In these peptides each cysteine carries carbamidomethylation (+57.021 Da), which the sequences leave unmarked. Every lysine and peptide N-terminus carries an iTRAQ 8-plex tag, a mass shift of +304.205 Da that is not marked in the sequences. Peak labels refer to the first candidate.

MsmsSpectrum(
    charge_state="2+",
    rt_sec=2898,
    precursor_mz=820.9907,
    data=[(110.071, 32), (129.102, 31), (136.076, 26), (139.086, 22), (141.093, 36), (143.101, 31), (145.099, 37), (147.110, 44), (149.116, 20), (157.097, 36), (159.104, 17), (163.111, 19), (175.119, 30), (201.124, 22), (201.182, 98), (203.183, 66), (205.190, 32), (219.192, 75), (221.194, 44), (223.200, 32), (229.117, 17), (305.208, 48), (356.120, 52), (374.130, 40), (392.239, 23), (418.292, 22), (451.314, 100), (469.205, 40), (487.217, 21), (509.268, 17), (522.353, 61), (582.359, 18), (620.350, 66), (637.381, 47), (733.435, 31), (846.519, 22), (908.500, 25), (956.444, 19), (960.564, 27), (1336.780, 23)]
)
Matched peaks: [(451.314, "y1 +K"), (522.353, "y2 +A"), (637.381, "y3 +D"), (418.292, "b1 +L"), (620.350, "b3 +SD"), (733.435, "b4 +I"), (846.519, "b5 +L")]
Best hit: LSDILASDAK
How sure: confident
Mods: only the fixed ones; Calculated mass: 1639.9606 Da; Bond coverage: 7 of 9; Organism: Penaeus vannamei; Precursor neutral mass: 1639.967 Da; Stretches of unproven order: S2-D3, A6-S7

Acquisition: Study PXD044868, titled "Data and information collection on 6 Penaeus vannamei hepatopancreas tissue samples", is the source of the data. The analysed material came from Penaeus vannamei. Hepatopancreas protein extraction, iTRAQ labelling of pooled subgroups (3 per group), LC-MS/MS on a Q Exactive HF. Recorded for this sample: material: hepatopancreas; treatment: white spot syndrome virus infection; time: 12 h post infection. Proteolysis: trypsin. The data come from Q Exactive HF.